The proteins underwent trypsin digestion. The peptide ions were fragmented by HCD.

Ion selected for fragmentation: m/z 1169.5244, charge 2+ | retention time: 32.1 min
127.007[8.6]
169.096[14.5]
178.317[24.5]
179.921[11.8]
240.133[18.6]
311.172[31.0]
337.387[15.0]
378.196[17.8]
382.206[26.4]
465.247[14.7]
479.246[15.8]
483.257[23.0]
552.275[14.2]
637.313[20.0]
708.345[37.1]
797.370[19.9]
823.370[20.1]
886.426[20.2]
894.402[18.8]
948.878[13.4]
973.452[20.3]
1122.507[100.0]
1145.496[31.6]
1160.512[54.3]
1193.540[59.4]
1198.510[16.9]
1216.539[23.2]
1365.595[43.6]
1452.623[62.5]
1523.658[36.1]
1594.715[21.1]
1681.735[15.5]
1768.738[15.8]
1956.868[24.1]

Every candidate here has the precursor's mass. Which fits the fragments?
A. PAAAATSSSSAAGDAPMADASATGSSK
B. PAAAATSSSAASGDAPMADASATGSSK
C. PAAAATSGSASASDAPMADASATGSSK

B fits best.

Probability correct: 99%
Ion assignments: 378.196 = y4 | 479.246 = y5 | 637.313 = y7 | 708.345 = y8 | 823.370 = y9 | 894.402 = y10 | 1122.507 = y12 | 1193.540 = y13 | 1365.595 = y15 | 1452.623 = y16 | 1523.658 = y17 | 1594.715 = y18 | 1681.735 = y19 | 1768.738 = y20 | 1956.868 = y22 | 169.096 = b2 | 240.133 = b3 | 311.172 = b4 | 382.206 = b5 | 483.257 = b6 | 886.426 = b11 | 973.452 = b12 | 1145.496 = b14 | 1216.539 = b15 | 465.247 = b6-H2O | 552.275 = b7-H2O | 797.370 = b10-H2O | 1198.510 = b15-H2O | 1160.512 = p-H2O²⁺